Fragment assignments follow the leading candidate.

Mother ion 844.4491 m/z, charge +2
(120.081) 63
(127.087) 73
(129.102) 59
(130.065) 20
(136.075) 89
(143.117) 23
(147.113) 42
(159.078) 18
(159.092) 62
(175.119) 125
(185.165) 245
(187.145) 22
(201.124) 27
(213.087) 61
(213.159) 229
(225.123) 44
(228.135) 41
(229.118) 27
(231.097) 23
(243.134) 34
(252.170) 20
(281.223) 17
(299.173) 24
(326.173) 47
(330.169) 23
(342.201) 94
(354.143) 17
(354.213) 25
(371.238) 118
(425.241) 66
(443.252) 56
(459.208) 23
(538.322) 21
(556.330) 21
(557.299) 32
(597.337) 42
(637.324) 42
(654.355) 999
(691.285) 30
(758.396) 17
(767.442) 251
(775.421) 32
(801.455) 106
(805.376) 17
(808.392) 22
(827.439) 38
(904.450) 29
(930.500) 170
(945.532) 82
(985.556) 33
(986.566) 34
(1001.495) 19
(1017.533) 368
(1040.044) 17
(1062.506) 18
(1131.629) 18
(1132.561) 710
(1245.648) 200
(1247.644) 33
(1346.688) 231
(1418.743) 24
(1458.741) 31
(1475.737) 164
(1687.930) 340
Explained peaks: imm(Y) (136.075) | y1 (175.119) | a2 (185.165) | int VE-CO (201.124) | int ET-H2O (213.087) | b2 (213.159) | int VE (229.118) | int ET (231.097) | b3 (342.201) | y3-NH3 (354.213) | y3 (371.238) | b4-H2O (425.241) | b4 (443.252) | int ETLD (459.208) | b5-H2O (538.322) | b5 (556.330) | y4 (557.299) | y5-NH3 (637.324) | y5 (654.355) | b7 (758.396) | y6 (767.442) | y7 (930.500) | y8 (1017.533) | y9 (1132.561) | y10 (1245.648) | y11 (1346.688) | y12 (1475.737)
Hits:
- LVETLDSYIPE[Carbamidomethyl]PVR - 90%
Elemental formula: C76H122N18O25; Theoretical neutral mass: 1686.8829 Da; Error: +0.5 ppm; Intensity explained: 73%; Backbone bonds with an ion: 11 of 13; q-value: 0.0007; Taxon: Pseudomonas aeruginosa; Measured neutral mass: 1686.884 Da

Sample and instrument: Species: Pseudomonas aeruginosa BWHPSA046. The proteins were cleaved with trypsin. Analysis was carried out on Q Exactive Plus. Note that fragments of known charge are reported as if singly charged.